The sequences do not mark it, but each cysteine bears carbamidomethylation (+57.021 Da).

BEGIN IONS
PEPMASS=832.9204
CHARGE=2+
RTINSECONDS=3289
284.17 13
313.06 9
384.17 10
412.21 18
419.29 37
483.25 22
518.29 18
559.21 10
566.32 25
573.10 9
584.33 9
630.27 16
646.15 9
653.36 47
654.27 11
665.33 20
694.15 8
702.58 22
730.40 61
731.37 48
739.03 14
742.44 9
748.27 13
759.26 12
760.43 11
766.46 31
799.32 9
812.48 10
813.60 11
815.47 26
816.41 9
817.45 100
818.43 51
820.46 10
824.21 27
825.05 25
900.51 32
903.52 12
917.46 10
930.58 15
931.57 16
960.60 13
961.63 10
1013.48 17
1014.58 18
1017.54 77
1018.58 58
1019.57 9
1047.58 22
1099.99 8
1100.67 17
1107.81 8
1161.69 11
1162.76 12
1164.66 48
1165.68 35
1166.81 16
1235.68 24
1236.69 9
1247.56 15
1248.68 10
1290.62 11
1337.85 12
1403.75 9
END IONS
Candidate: VASATAFSLSPDYAHK
How sure: confident, 99%
PTMs: none
Monoisotopic mass: 1663.8206 Da
Error: +3.4 ppm
Share of listed intensity explained: 46%
Bond coverage: 8 of 15
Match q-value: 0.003
Observed mass: 1663.826 Da
Termini: one end was not made by the enzyme
Order not fixed by the main ion series: V1-T5, P11-D12, Y13-A14, H15-K16
Explained peaks: {"284.17": "y2", "518.29": "y4", "730.40": "y6", "817.45": "y7", "930.58": "y8", "1017.54": "y9", "1164.66": "y10", "1235.68": "y11", "412.21": "b5-H2O", "483.25": "b6-H2O", "917.46": "b10-H2O", "1014.58": "b11-H2O", "820.46": "a9", "824.21": "precursor-H2O^2", "818.43": "y7+i", "1018.58": "y9+i", "1165.68": "y10+i", "1236.69": "y11+i"}

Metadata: The analysed material came from Cutibacterium granulosum DSM 20700. Proteins were digested with trypsin. Peptides were fragmented with CID and the spectra were recorded on Orbitrap Fusion Lumos. Fragments were measured at unit resolution, so match them within 0.5 m/z.